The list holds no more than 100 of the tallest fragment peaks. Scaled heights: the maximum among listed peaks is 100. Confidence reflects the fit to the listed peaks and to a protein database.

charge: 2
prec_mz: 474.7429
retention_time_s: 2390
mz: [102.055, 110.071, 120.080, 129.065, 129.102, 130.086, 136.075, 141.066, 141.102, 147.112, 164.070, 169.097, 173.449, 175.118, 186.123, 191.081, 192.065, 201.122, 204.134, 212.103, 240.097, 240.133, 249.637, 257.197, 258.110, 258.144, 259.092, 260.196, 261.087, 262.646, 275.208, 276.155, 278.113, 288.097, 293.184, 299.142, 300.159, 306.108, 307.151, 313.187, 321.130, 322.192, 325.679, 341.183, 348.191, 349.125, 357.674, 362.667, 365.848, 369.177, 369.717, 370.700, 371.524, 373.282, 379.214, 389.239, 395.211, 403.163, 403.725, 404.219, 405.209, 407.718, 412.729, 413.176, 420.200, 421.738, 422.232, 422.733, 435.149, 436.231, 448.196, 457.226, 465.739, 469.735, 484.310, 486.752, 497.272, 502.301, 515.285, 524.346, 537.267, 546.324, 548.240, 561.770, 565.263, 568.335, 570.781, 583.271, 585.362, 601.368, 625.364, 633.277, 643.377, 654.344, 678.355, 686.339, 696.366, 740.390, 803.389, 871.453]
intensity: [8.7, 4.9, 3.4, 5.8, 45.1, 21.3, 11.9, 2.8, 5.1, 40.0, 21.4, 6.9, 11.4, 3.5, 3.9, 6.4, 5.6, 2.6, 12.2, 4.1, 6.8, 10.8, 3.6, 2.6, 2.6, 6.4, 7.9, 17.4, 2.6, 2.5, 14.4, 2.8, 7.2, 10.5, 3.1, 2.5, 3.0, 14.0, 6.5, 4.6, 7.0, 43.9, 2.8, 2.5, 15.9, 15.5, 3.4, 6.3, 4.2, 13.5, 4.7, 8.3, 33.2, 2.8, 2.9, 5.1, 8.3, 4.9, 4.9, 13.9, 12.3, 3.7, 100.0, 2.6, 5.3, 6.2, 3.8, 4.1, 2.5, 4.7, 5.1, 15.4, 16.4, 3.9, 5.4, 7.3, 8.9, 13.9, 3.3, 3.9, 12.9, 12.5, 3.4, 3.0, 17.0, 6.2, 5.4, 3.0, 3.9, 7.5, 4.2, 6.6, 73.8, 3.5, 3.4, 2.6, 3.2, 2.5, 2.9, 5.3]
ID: [Formyl]-YNPAAEKK [85%]
Modified residues: formylation on the N-terminus
Chemical formula: C42H65N11O14
Calculated monoisotopic mass: 947.4712 Da
Share of listed intensity explained: 42%
Cleavages seen: 5 of 7
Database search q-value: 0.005
Marked peaks: 102.06: Imm-E, 129.10: y1-H2O, 130.09: y1-NH3, 136.08: Imm-Y, 147.11: y1, 164.07: a1, 192.07: b1, 240.13: internal PAA, 257.20: y2-H2O, 275.21: y2, 278.11: a2, 288.10: b2-H2O, 306.11: b2, 313.19: y6-H2O²⁺, 322.19: y6²⁺, 369.18: internal PAAE, 370.70: y7-NH3²⁺, 379.21: y7²⁺, 403.16: b3, 465.74: precursor-H2O²⁺, 497.27: internal PAAEK, 546.32: y5, 625.36: y6-H2O, 643.38: y6, 740.39: y7-NH3

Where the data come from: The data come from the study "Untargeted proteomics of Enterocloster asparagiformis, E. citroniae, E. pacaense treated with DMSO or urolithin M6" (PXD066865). The sample: material: cell lysate; treatment: vehicle (DMSO); time: 4 h. Protein cleavage by trypsin. The peptides were measured on Orbitrap Fusion.